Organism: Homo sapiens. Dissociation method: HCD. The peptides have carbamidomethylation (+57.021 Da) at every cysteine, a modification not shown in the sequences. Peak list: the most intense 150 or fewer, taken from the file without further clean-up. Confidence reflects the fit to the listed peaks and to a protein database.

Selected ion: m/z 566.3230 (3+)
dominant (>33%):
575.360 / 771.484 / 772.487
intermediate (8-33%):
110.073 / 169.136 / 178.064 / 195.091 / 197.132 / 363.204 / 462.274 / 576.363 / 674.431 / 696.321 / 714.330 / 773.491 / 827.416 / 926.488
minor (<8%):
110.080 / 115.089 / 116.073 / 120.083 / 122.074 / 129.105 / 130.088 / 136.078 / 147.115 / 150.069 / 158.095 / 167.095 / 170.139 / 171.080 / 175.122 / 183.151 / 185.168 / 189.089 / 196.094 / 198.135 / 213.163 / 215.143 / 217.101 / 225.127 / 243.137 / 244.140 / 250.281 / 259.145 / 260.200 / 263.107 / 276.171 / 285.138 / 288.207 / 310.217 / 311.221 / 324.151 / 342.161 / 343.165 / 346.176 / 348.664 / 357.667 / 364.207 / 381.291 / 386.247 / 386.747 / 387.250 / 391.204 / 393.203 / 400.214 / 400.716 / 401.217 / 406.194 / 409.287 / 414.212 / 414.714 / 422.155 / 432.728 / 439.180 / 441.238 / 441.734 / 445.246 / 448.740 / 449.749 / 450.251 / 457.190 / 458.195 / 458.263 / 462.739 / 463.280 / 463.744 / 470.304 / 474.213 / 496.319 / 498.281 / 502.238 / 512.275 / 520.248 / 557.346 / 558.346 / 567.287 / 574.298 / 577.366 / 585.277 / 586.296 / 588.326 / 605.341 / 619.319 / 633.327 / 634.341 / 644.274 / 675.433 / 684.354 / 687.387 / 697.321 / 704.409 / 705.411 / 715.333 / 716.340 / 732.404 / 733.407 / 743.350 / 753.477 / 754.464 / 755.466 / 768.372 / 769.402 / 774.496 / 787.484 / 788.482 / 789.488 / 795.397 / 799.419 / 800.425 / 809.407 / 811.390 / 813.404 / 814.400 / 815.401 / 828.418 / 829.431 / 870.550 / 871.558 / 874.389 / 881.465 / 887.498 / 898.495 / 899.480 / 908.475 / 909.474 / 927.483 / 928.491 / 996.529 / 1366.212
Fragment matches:
110.07: immonium H
120.08: immonium F
158.10: y1-NH3
167.10: a2
169.14: internal VP-CO
170.14: internal VP-CO 13C
171.08: internal ST-H2O
175.12: y1
185.17: internal IV-CO
189.09: internal ST
195.09: b2
196.09: b2 13C
197.13: internal VP
198.14: internal VP 13C
213.16: internal IV
215.14: internal EI-CO
225.13: internal EI-H2O
243.14: internal EI
244.14: internal EI 13C
259.15: y2-NH3
263.11: internal FD
276.17: y2
285.14: internal HF
310.22: internal IVP
311.22: internal IVP 13C
324.15: b3-H2O
342.16: b3
343.17: b3 13C
346.18: y3-NH3
348.66: b6-H2O^2
357.67: b6^2
363.20: y3
364.21: y3 13C
386.25: y7^2
386.75: y7^2 13C
387.25: y7^2 13C2
391.20: internal FDK
409.29: internal IVPV
414.21: b7^2
414.71: b7^2 13C
439.18: b4-H2O
445.25: y4-NH3
457.19: b4
458.20: b4 13C
462.27: y4
463.28: y4 13C
463.74: b8^2
470.30: internal KEIV
496.32: internal PVLVS
512.28: b9^2
520.25: internal FDKE
557.35: y5-H2O
575.36: y5
576.36: y5 13C
577.37: y5 13C2
674.43: y6
675.43: y6 13C
696.32: b6-H2O
697.32: b6-H2O 13C
714.33: b6
715.33: b6 13C
716.34: b6 13C2
753.48: y7-H2O
754.46: y7-NH3
755.47: y7-NH3 13C
771.48: y7
772.49: y7 13C
773.49: y7 13C2
774.50: y7 13C3
799.42: a7
800.43: a7 13C
809.41: b7-H2O
827.42: b7
828.42: b7 13C
870.55: y8
871.56: y8 13C
898.50: a8
908.48: b8-H2O
909.47: b8-H2O 13C
926.49: b8
Sequences that fit:
1. GHFDKEIVPVLVSTR | 99%
Modifications: none
Chemical formula: C77H125N21O22
Calculated mass: 1695.9308 Da
Mass error: +9.6 ppm
Explained intensity: 83%
Source protein: Acetyl-CoA acetyltransferase, cytosolic (ACAT2, Q9BWD1)
Taxon: Homo sapiens
Observed mass: 1695.947 Da
Order not shown by the fragments: G1-H2, K5-E6